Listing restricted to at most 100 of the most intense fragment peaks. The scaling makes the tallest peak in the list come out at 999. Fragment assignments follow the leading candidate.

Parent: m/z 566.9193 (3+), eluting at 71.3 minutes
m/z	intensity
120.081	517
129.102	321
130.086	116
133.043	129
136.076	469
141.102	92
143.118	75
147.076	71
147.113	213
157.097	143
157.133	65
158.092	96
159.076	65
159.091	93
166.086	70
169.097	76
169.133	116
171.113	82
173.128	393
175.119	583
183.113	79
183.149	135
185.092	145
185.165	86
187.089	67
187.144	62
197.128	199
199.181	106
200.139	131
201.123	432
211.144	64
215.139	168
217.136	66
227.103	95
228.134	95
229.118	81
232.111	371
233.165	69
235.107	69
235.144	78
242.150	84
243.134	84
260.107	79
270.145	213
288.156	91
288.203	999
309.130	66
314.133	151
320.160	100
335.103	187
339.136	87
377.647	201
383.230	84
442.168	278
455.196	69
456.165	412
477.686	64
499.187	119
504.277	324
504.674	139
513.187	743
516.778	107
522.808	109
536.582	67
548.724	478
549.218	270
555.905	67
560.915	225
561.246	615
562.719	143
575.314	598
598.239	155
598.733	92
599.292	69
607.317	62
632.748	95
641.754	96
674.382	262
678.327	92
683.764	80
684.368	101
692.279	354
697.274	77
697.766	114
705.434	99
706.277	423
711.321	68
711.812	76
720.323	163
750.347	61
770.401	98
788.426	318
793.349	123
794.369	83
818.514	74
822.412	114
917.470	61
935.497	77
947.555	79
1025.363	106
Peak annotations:
y1+: 175.119
y2+: 288.203
y4+: 504.277
y5+: 575.314
y6+: 674.382
y7+: 788.426
y8+: 917.470
y12++: 720.323
b2+: 260.107
b8+: 1025.363
y1-NH3+: 158.092
y12-H2O++: 711.321
y12-NH3++: 711.812
a1+: 133.043
a2+: 232.111
prec-H2O+++: 560.915
prec-NH3+++: 561.246
Assignment: C(cam)VNEQLENVASEIR with a calcium ion in place of two protons (+37.947 Da); the site is not settled - fairly confident
Observed mass: 1697.736 Da

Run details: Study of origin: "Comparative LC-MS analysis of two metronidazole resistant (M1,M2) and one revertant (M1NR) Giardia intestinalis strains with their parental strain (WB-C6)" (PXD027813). The biological material was derived from Giardia lamblia ATCC 50803. Protease: trypsin. Spectra from Q Exactive Plus, fragmentation method HCD.